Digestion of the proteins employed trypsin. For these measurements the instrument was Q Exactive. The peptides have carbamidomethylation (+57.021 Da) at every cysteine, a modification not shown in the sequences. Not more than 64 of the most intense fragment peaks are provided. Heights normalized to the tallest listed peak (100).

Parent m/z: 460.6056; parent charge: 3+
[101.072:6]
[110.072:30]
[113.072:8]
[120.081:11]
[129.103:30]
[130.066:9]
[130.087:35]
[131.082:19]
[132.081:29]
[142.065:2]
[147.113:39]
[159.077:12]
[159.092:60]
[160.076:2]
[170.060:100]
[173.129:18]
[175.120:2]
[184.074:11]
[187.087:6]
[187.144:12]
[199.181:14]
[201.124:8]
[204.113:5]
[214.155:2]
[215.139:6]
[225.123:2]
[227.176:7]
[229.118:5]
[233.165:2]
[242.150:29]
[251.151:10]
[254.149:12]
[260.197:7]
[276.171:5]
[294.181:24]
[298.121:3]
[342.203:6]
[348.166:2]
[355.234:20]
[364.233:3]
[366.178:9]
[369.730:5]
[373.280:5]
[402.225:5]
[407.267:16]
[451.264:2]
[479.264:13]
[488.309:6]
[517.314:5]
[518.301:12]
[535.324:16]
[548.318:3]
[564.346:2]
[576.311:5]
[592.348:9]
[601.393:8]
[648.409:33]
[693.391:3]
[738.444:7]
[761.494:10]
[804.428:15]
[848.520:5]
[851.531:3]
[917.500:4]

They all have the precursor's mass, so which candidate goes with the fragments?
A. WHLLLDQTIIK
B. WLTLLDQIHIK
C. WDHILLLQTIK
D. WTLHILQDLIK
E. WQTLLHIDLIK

WQTLLHIDLIK, candidate E. A count of matched b and y ions gives 4 for A, 2 for B, 2 for C, 5 for D and 9 for E.

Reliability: 99%
Interpreted peaks: Imm-Q 101.072 | Imm-H 110.072 | y1-H2O 129.103 | y1-NH3 130.087 | y1 147.113 | Imm-W 159.092 | y3 2+ 187.144 | y2 260.197 | b2-NH3 298.121 | int. IDL 342.203 | int. LLH 364.233 | int. HID 366.178 | y6 2+ 369.730 | y3 373.280 | int. LHID 479.264 | y4 488.309 | y5 601.393 | y6 738.444 | y7 851.531